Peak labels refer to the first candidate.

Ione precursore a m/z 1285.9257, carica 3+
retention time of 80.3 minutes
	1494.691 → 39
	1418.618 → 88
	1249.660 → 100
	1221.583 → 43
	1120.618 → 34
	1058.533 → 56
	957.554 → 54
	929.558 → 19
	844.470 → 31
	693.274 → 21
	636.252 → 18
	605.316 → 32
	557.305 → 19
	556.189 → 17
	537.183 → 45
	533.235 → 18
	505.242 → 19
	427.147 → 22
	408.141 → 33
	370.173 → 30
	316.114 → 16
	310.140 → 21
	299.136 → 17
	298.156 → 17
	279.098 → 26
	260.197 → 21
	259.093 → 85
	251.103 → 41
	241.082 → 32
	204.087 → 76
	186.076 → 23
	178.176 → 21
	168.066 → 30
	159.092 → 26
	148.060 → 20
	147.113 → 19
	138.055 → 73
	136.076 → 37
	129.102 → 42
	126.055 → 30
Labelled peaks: 147.113 -> y1 +K, 260.197 -> y2 +L, 605.316 -> y5 +SEE, 1418.618 -> y12, 844.470 -> b7, 957.554 -> b8 +I, 1120.618 -> b9 +Y, 1249.660 -> b10 +E, 129.102 -> y1-H2O, 929.558 -> a8, 136.076 -> Imm-Y, 159.092 -> Imm-W
Match: RFEIINAIYEPTEEEC[+57.0215]EWKPDEEDEVSEELK, probability 0.90
Formula: C168H251N39O63S | Calculated monoisotopic mass: 3854.7357 Da | Precursor error: +5.1 ppm | Intensity explained: 36% | Backbone bonds with an ion: 8 of 30 | Protein: Nucleosome assembly protein 1-like 1 (Nap1l1, P28656) | Residues: 117-147 | Residues the ladder does not order: R1-A7, P11-K19, P20-V26, S27-E29

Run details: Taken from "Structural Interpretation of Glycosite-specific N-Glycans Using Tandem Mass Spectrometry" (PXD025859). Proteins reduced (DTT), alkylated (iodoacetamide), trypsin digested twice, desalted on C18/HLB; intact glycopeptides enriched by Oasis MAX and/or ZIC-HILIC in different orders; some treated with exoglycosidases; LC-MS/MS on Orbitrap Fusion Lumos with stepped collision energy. Sample details: organism: Mus musculus; material: brain; treatment: untreated; extract: MAX glycopeptide enrichment. The digest was prepared with trypsin. Measured on Orbitrap Fusion Lumos (HCD).